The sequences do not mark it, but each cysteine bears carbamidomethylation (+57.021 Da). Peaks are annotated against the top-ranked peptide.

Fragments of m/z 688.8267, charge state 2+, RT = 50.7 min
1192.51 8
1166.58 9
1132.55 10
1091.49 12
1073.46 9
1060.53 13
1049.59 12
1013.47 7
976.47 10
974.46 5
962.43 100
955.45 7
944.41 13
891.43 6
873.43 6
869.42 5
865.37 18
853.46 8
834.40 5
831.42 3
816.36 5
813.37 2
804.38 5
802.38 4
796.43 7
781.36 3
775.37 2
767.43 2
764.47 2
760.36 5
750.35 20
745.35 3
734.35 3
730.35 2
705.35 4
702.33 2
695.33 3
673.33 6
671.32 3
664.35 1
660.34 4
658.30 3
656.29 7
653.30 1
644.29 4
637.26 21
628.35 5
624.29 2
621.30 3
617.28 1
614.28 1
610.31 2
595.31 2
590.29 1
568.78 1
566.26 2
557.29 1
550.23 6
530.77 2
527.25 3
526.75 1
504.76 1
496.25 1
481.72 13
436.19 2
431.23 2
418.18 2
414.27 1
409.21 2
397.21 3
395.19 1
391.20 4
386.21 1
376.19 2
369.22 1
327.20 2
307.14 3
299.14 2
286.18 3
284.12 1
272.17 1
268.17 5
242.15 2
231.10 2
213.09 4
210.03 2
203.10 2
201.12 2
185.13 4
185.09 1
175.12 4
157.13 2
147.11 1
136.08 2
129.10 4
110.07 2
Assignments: y1-H2O (129.10), y1 (147.11), a2 (157.13), int. PD-CO (185.09), b2 (185.13), int. IS (201.12), int. TE-CO (203.10), int. PD (213.09), int. TE (231.10), b3-H2O (268.17), b3 (286.18), y2 (307.14), b4-H2O (397.21), y3-H2O (418.18), y3 (436.19), y8(2+) (481.72), int. PDISN (527.25), y4 (550.23), y5 (637.26), int. PDISNE (656.29), y6 (750.35), y7 (865.37), y8-H2O (944.41), y8 (962.43), y9-H2O (1073.46), y10 (1192.51)
Proposed peptides:
* LATEPDISNECK - near certain
PTMs: only the fixed ones
Formula: C56H93N15O23S
Monoisotopic mass: 1375.6289 Da
Share of listed intensity explained: 50%
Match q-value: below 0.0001
Protein's organism: Toxoplasma gondii
Measured neutral mass: 1375.639 Da

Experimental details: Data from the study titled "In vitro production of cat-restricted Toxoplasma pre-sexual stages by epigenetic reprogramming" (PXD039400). Species in the dataset: Homo sapiens and Toxoplasma gondii RH. Recorded for this sample: strain: RH AP2XII-1 mAID / AP2XI-2 mAID; material: infected human foreskin fibroblast cells; genotype: AP2XII-1 and AP2XI-2 conditional double knockdown (auxin-inducible degron); treatment: indole-3-acetic acid (AP2 depletion); time: 48 h; medium: DMEM with 10% fetal bovine serum. The digesting enzyme was trypsin. The instrument in this experiment was Q Exactive HF.